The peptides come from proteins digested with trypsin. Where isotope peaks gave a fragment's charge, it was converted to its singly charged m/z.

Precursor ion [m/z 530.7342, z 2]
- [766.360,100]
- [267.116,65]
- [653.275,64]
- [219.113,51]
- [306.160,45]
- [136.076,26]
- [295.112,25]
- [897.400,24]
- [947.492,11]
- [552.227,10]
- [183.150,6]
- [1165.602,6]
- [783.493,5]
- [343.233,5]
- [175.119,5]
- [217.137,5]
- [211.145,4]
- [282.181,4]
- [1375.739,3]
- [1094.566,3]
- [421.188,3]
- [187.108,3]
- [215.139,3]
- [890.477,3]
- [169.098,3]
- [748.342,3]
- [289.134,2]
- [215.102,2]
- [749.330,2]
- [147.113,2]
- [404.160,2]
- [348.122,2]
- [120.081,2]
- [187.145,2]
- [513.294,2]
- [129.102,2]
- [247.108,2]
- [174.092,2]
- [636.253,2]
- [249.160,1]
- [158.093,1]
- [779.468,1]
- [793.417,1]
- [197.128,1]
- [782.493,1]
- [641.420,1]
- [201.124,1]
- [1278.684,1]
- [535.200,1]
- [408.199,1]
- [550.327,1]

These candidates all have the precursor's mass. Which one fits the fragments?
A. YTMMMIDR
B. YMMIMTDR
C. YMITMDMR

C (YMITMDMR).

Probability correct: 0.99
Marked peaks: y1 (175.12); y2 (306.16); y3 (421.19); y4 (552.23); y5 (653.28); y6 (766.36); y7 (897.40); b2 (295.11); b3 (408.20); y1-NH3 (158.09); y2-NH3 (289.13); y3-NH3 (404.16); y4-NH3 (535.20); y5-NH3 (636.25); y6-H2O (748.34); y6-NH3 (749.33); a2 (267.12); internal IT-CO (187.15); internal IT-H2O (197.13); internal IT (215.14); internal TMD (348.12); imm Y (136.08)